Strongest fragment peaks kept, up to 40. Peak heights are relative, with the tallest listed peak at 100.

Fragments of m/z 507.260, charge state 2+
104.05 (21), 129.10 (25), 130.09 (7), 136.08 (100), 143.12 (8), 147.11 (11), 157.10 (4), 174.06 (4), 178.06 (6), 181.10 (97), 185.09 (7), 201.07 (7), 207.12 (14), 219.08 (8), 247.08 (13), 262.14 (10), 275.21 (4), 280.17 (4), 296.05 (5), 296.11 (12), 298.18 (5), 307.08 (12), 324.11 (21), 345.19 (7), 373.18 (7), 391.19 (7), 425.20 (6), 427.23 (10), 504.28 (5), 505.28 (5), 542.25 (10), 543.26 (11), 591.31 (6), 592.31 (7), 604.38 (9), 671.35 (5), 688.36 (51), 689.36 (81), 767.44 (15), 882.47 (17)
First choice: MDYSELKK [0.99]
Modifications: none
Calculated monoisotopic mass: 1012.4899 Da
Share of listed intensity explained: 36%
Bonds covered: 5 of 7
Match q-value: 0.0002
Protein's organism: Carnobacterium maltaromaticum
Peak assignments: y1 147.11, y2 275.21, y5 604.38, y6 767.44, y7 882.47, b2 247.08, y1-H2O 129.10, y1-NH3 130.09, b7-H2O^2 425.20, a2 219.08, imm. M 104.05, imm. Y 136.08

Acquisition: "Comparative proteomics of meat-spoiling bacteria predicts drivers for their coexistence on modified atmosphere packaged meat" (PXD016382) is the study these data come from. The sample: material: bacterial cells; medium: meat simulation medium; time: exponential growth phase. Enzyme: trypsin. How were the spectra acquired? On Q Exactive HF-X, using HCD.